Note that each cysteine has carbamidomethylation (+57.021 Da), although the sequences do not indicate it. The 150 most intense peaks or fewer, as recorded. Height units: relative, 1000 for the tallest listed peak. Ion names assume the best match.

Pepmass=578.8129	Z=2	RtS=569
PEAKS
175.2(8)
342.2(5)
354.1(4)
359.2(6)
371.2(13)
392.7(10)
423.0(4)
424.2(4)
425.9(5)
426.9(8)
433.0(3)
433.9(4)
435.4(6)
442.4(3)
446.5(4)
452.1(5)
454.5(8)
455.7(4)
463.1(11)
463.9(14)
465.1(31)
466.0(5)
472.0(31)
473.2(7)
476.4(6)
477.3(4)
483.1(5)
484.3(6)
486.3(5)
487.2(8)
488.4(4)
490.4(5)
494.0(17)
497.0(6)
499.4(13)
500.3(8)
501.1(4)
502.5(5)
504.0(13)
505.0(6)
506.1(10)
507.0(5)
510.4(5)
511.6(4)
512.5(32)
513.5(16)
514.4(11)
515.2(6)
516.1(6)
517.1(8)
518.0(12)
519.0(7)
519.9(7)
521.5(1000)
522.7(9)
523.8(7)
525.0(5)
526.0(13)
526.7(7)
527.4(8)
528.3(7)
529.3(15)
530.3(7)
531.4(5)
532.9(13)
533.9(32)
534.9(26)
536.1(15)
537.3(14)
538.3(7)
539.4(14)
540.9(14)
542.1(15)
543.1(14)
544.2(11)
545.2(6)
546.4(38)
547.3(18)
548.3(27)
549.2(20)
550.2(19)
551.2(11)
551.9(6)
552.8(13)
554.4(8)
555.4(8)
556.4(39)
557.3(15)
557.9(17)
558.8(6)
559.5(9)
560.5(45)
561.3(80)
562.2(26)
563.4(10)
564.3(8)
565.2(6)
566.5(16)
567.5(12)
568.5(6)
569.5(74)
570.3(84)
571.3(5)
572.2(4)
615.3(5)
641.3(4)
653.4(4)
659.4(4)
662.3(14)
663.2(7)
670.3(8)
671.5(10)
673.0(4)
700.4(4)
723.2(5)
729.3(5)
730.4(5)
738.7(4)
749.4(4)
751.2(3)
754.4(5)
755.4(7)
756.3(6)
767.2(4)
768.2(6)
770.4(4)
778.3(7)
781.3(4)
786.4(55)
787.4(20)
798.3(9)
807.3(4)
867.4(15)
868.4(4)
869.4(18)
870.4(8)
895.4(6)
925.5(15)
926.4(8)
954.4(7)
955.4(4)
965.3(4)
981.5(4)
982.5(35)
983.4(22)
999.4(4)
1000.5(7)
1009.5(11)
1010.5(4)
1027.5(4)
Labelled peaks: y7 786.4, y8(2+) +R 472.0, y9(2+) +V 521.5, b9 982.5, y7 iso1 787.4, b9 iso1 983.4
Best hit: DVRGNQQALR
Confidence: very high, 99%
Also possible: none close
Mods: none | Formula: C46H81N19O16 | Precursor error: +0.3 ppm | Matched intensity: 42% | Cleavages seen: 4 of 9 | Taxon: Mus musculus

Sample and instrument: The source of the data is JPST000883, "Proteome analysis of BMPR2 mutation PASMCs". Species sampled: Mus musculus. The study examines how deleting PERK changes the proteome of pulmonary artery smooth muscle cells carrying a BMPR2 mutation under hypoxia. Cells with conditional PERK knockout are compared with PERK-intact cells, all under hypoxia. Sample details: material: pulmonary artery smooth muscle cells; genotype: BMPR2 mutant, PERK conditional knockout; treatment: hypoxia. Enzyme: trypsin. The instrument in this experiment was Orbitrap Fusion ETD. Fragment tolerance: 0.5 m/z.